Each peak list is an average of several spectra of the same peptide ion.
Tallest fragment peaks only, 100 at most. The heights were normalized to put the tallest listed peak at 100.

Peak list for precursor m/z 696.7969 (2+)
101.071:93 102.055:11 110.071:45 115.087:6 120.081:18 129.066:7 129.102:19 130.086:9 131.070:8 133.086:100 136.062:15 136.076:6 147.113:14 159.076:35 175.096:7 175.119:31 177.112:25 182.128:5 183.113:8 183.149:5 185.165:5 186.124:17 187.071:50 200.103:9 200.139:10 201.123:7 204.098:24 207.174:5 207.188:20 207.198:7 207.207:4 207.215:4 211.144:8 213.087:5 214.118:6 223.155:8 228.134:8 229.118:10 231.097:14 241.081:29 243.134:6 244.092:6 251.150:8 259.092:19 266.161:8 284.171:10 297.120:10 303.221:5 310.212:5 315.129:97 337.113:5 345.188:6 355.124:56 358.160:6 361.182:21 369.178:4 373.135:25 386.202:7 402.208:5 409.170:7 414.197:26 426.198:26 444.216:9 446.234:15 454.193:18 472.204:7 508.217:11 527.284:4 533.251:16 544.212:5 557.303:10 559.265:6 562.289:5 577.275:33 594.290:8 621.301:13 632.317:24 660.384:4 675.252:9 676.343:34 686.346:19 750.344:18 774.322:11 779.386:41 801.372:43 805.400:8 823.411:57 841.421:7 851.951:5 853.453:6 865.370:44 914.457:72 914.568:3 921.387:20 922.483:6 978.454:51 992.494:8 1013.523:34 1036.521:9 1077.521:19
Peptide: EENVFVMTTS[Phospho]R
Certainty: 65%
Lower-ranked matches: EENVFVMTT[Phospho]SR (20%); EENVFVMT[Phospho]TSR (15%)
Source protein: Homoserine O-succinyltransferase (metAS, P07623)
Annotated peaks under the best match: y1 = 175.119 | y4 = 544.212 | y5 = 675.252 | y6 = 774.322 | y7 = 921.387 | b2 = 259.092 | b3 = 373.135 | b4 = 472.204 | y3-98 = 345.188 | y4-98 = 446.234 | y5-98 = 577.275 | y6-98 = 676.343 | y7-98 = 823.411 | y8-98 = 922.483 | y9-98 = 1036.521 | b2-18 = 241.081 | b3-18 = 355.124 | b4-18 = 454.193 | a1 = 102.055 | a2 = 231.097 | NVF internal = 361.182 | F immonium = 120.081

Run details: The biological source of the sample is Escherichia coli. How were the ions fragmented? By HCD.